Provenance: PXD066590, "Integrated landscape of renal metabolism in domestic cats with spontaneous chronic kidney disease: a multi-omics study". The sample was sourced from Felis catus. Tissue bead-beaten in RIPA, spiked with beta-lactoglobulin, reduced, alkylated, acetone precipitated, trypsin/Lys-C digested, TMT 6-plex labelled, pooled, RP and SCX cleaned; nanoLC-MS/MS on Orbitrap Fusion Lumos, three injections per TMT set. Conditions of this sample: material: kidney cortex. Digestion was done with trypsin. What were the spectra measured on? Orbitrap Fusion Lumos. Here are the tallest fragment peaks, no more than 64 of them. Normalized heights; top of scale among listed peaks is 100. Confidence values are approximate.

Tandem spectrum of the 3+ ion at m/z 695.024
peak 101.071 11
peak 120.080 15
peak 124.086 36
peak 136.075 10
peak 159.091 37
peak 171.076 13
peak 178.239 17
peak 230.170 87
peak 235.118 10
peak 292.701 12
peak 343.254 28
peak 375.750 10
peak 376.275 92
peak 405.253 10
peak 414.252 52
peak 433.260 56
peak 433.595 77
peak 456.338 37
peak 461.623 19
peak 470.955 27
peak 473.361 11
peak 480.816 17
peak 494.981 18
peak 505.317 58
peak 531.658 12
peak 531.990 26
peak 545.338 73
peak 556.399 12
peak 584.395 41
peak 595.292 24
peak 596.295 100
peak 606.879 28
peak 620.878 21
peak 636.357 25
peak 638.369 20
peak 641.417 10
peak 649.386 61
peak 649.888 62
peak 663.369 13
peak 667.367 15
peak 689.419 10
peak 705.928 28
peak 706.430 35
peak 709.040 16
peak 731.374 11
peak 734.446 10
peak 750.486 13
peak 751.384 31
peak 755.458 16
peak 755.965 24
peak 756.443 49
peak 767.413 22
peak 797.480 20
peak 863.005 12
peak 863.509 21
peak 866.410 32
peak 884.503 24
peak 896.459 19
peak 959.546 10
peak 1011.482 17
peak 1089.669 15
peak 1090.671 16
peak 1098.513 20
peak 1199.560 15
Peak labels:
ion	m/z
y3 +K[+229.1629]DF	638.369
y4 +E	767.413
y5 +E	896.459
y6 +D	1011.482
y7 +S	1098.513
y8 +T	1199.560
b1 +[+229.1629]-I	343.254
b2 +L	456.338
b3 +Q	584.395
b4 +G	641.417
b5 +D	756.443
b6 +Q	884.503
a3	556.399
imm(Q)	101.071
imm(F)	120.080
intact tag	230.170
Peptide call: [+229.1629]-ILQGDQTSDEEK[+229.1629]DF 0.99
Modified residues: a TMT 6/10/11-plex tag on the N-terminus and a TMT 6/10/11-plex tag on K12
Calculated monoisotopic mass: 2082.0523 Da
Explained intensity: 24%
Bond coverage: 11 of 13
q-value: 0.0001
Neutral mass: 2082.050 Da
Residues the ladder does not order: K12-F14